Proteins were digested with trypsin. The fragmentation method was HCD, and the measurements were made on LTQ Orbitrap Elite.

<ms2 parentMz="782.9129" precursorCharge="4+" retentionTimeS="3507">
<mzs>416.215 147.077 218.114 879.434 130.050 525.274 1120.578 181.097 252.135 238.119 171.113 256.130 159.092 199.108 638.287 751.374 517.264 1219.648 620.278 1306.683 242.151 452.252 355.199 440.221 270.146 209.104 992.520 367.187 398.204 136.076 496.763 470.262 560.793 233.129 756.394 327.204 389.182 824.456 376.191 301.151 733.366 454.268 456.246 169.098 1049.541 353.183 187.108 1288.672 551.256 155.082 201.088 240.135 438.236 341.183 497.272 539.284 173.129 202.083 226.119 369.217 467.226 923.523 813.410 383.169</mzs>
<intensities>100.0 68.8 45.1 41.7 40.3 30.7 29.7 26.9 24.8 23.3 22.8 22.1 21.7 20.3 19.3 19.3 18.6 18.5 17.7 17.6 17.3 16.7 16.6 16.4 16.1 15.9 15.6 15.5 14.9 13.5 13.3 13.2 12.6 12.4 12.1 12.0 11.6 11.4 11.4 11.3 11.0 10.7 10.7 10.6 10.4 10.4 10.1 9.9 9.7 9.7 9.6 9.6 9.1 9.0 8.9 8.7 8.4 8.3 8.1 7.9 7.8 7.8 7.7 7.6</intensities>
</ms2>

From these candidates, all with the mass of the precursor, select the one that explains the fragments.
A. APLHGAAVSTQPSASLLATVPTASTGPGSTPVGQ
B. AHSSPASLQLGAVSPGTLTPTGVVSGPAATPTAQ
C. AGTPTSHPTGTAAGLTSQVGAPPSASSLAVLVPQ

AHSSPASLQLGAVSPGTLTPTGVVSGPAATPTAQ, listed as B. Per candidate, the matched b and y ions number 3 for A, 22 for B and 1 for C.

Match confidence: 99%
Annotated peaks:
  416.215 y4+
  147.077 y1+
  218.114 y2+
  879.434 b9+
  130.050 y1-NH3+
  525.274 b11++
  1120.578 b12+
  181.097 int. TP-H2O
  252.135 int. ATP-H2O
  238.119 int. SPA-H2O
  171.113 int. LG
  256.130 int. SPA
  199.108 int. TP
  638.287 b7+
  751.374 b8+
  517.264 y5+
  1219.648 b13+
  620.278 b7-H2O+
  1306.683 b14+
  242.151 int. LQ
  355.199 int. AVSP
  440.221 b9++
  270.146 int. ATP
  209.104 b2+
  992.520 b10+
  367.187 b8-H2O++
  398.204 y4-H2O+
  496.763 b10++
  470.262 int. PGTLT
  560.793 b12++
  756.394 y8+
  376.191 b8++
  301.151 y3-H2O+
  733.366 b8-H2O+
  454.268 int. PTGVV
  169.098 int. PA
  1049.541 b11+
  187.108 int. VS
  1288.672 b14-H2O+
  551.256 b6+
  155.082 int. PG
  201.088 y2-NH3+
  240.135 int. PAA
  438.236 int. PAATP
  341.183 int. VSPG
  497.272 int. PASLQ
  539.284 int. PAATPT
  226.119 int. GPA
  369.217 int. PASL
  813.410 y9+
  383.169 b4+